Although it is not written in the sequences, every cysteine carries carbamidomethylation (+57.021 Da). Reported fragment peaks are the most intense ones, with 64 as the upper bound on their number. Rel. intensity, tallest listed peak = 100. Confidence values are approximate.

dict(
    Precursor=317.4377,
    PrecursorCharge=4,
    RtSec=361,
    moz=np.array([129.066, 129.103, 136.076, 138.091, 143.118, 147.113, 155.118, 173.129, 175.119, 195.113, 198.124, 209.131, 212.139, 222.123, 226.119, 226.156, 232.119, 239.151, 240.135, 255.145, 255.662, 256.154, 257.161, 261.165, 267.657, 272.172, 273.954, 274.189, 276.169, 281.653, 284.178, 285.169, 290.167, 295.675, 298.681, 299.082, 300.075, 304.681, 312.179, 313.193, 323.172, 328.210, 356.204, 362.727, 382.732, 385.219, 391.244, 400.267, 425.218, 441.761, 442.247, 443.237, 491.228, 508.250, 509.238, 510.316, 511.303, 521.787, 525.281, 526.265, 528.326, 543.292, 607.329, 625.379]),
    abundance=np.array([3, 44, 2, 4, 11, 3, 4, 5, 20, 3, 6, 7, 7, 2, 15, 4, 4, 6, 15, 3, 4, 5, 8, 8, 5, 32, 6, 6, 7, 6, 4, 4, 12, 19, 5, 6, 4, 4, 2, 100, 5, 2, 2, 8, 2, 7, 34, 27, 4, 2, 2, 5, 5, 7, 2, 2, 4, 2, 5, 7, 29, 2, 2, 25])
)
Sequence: KQQGTVPQKPR
Confidence: confident, 99%
Protein: Polymerase delta-interacting protein 3 (Poldip3, Q8BG81)
Fragment matches:
y(1) +R: 175.119
y(2) +P: 272.172
y(3) +K: 400.267
y(4) +Q: 528.326
y(5) +P: 625.379
y(5)^2: 313.193
y(5)^3: 209.131
y(6)^2 +V: 362.727
y(8)^2 +GT: 441.761
b(2) +KQ: 257.161
b(3) +Q: 385.219
b(5) +GT: 543.292
y(2)-17: 255.145
y(4)-18: 510.316
y(4)-17: 511.303
y(4)-17^2: 256.154
y(5)-17^2: 304.681
b(2)-18: 239.151
b(2)-17: 240.135
b(4)-17: 425.218
b(5)-18: 525.281
b(5)-17: 526.265
int PQ-28: 198.124
int PQ: 226.119
int KP: 226.156

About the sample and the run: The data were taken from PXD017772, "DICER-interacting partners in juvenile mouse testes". The sample was obtained from Mus musculus. Conditions of this sample: material: testis lysate; time: 17-18 days postpartum; treatment: anti-DICER immunoprecipitation; extract: immunoprecipitate, on-bead trypsin digest. The peptides come from proteins digested with trypsin. Run on Q Exactive HF-X, fragmented with HCD.